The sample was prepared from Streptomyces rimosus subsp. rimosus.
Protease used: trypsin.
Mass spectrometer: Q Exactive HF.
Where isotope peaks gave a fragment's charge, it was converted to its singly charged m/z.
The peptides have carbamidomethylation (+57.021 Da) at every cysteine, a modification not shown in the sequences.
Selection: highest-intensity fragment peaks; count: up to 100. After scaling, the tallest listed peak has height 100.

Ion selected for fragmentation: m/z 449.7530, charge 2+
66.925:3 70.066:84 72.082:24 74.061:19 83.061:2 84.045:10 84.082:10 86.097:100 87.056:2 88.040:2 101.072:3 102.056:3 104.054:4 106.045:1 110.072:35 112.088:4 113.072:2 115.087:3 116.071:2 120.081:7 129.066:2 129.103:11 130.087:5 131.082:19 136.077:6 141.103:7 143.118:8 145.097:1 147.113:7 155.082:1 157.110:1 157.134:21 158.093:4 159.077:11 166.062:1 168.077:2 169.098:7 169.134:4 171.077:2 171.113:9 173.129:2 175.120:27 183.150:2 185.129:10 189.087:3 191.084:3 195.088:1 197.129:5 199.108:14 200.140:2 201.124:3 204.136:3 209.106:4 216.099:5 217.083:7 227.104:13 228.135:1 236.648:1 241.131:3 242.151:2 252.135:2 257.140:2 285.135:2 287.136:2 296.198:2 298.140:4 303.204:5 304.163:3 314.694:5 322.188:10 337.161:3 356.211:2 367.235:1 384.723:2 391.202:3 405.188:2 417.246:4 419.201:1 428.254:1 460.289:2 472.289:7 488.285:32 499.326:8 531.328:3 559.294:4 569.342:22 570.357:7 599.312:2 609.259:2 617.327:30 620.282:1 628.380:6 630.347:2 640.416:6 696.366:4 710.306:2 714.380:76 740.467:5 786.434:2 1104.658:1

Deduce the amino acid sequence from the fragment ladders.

For the precursor at m/z 449.7530 in charge state 2+, the neutral mass is 897.491 Da.

y series, C-terminal end first, starting from the mass of water plus a proton (19.018):
y1 175.120: +156.102 = R
y2 304.163: +129.043 = E
y3 417.246: +113.083 = L/I
y4 488.285: +71.039 = A
y5 617.327: +129.042 = E
y6 714.380: +97.053 = P
From the last y ion up to MH+: 184.12 = a gap (could be A + L/I, in either order)

The steps fix <gap 184.12>PEALER, where a mass stands for residues that they leave open. Mass does not tell L from I, so L stands for either.

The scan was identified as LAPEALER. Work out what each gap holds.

- LA: calculated 184.121, observed 184.12
The peptide's calculated mass is 897.492 Da.

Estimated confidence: 99%
Peak labels:
86.097: imm. L/I
70.066: imm. P
714.380: y6+
488.285: y4+
617.327: y5+
175.120: y1+
157.134: a2+
199.108: internal-PE-CO
227.104: internal-PE
84.045: imm. E-H2O
185.129: b2+
169.098: internal-AP
141.103: internal-AP-CO
158.093: y1-NH3+
417.246: y3+
112.088: imm. R-NH3
298.140: internal-APE
696.366: y6-H2O+
304.163: y2+
102.056: imm. E
599.312: y5-H2O+
287.136: y2-NH3+
157.110: y1-H2O+